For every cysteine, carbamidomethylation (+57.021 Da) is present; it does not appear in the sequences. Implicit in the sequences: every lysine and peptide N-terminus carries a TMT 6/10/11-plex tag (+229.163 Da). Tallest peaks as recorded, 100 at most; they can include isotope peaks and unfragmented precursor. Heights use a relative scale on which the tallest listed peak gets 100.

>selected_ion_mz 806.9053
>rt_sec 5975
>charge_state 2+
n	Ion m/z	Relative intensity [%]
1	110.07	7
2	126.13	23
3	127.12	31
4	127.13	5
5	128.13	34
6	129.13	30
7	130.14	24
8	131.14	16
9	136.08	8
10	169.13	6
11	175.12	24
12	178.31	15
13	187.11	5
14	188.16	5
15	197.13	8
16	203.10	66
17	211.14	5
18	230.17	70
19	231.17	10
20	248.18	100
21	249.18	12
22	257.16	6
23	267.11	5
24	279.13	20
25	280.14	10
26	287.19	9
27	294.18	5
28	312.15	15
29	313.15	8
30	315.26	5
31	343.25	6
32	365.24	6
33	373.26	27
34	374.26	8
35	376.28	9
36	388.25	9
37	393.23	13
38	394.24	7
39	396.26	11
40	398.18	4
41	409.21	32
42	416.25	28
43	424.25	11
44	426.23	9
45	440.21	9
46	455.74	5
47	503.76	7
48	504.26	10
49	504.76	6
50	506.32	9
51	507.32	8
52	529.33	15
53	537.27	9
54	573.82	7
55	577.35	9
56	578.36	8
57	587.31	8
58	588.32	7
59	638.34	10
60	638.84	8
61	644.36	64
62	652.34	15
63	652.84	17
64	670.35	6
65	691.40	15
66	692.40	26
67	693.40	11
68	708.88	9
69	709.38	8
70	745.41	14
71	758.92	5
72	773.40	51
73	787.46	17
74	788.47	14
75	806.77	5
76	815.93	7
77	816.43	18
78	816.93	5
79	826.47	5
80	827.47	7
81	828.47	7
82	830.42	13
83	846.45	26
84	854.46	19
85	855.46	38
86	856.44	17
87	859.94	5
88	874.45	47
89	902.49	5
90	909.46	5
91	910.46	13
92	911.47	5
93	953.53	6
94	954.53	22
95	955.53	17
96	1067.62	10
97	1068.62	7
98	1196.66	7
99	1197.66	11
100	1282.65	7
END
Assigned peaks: 203.10 = y2 +PS, 416.25 = b1 +W, 529.33 = b2 +I, 644.36 = b3 +D, 773.40 = b4 +E, 874.45 = b5 +T, 1282.65 = b9, 313.15 = y3-H2O, 856.44 = b5-H2O, 388.25 = a1, 745.41 = a4, 846.45 = a5, 294.18 = internal-PPV, 312.15 = internal-PVD, 409.21 = internal-PPVD, 440.21 = internal-PVDQ, 537.27 = internal-PPVDQ, 230.17 = cleaved tag, 126.13 = reporter ion, 127.12 = reporter ion, 127.13 = reporter ion, 128.13 = reporter ion, 129.13 = reporter ion, 130.14 = reporter ion, 131.14 = reporter ion, 231.17 = cleaved tag 13C
First choice: WIDETPPVDQPS, 99%
Mods: only the fixed ones; Elemental formula: C70[13C]4H110N15[15N]O24; Monoisotopic mass: 1611.7983 Da; Precursor mass error: -1.4 ppm; Intensity explained: 44%; Species: Mus musculus; Neutral mass: 1611.796 Da; Specificity: one end was not made by the enzyme; Order not fixed by the main ion series: P6-D9, P11-S12

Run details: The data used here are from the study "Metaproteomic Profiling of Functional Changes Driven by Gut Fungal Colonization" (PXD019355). organism=Mus musculus. Jejunal tissue lysed by bead-beating, trypsin digested, TMT 6-plex labelled, C18 nanoLC 120 min gradient, Orbitrap Fusion Lumos with MS2 and MS3 (SPS) acquisition. Conditions of this sample: material: jejunal tissue. Digestion enzyme: trypsin. Instrument used: Orbitrap Fusion Lumos. Fragmentation used: HCD.